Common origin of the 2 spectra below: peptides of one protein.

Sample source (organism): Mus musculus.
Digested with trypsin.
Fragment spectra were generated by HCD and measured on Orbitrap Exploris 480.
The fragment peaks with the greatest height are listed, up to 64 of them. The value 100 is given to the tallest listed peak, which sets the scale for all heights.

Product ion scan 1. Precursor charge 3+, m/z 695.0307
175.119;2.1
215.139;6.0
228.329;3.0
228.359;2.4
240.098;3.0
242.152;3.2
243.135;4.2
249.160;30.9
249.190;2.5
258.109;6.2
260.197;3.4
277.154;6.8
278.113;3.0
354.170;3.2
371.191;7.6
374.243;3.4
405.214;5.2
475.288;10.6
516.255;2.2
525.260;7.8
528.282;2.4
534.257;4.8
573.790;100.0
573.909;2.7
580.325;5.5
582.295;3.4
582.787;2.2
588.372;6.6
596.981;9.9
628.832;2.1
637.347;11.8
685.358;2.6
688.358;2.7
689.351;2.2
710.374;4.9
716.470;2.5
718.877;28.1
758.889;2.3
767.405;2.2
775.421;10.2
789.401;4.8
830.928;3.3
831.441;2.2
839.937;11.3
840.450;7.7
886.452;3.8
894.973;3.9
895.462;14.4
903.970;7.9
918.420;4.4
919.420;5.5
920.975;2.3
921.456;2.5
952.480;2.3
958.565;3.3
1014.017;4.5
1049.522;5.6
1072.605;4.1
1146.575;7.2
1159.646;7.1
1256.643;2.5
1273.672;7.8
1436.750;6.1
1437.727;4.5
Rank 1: YLQEIYNSNNQKITNLK
Estimated confidence: confident, 99%
Ions assigned:
mz,ion
260.197,y2
374.243,y3
475.288,y4
588.372,y5
716.470,y6
958.565,y8
1072.605,y9
1159.646,y10
580.325,y10^2+
637.347,y11^2+
1436.750,y12
718.877,y12^2+
775.421,y13^2+
839.937,y14^2+
903.970,y15^2+
277.154,b2
405.214,b3
534.257,b4
628.832,y11-NH3^2+
894.973,y15-H2O^2+
895.462,y15-NH3^2+
249.160,a2
689.351,parent-NH3^3+
215.139,int IT
240.098,int QE-H2O
242.152,int LQ
243.135,int EI
258.109,int QE
278.113,int YN
371.191,int LQE

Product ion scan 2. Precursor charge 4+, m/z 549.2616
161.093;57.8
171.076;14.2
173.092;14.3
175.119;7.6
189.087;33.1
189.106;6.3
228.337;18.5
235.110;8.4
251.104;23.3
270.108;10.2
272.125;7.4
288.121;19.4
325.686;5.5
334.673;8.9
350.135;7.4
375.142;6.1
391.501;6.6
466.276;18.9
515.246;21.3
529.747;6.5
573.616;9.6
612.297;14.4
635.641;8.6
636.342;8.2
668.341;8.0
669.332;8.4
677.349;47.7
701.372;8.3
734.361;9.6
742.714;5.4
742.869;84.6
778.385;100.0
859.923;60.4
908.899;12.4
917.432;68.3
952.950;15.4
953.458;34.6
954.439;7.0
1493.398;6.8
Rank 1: TSTADYAMFRVGPESDKYR
Estimated confidence: confident, 99%
Ions assigned:
mz,ion
175.119,y1
466.276,y3
668.341,y5
334.673,y5^2+
677.349,y11^2+
742.869,y12^2+
778.385,y13^2+
859.923,y14^2+
573.616,y14^3+
917.432,y15^2+
952.950,y16^2+
635.641,y16^3+
189.087,b2
734.361,y12-NH3^2+
171.076,b2-H2O
272.125,b3-H2O
161.093,a2
173.092,int TA
235.110,int YA
270.108,int TAD-H2O
288.121,int TAD
350.135,int ADY
953.458,y16^2+ M+1

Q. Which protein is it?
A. Fibrinogen gamma chain (Fgg, Q8VCM7).

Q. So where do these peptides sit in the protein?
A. YLQEIYNSNNQKITNLK (134-150), TSTADYAMFRVGPESDKYR (282-300).

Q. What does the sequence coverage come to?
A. They cover 8% of the protein, 36 of its 436 residues.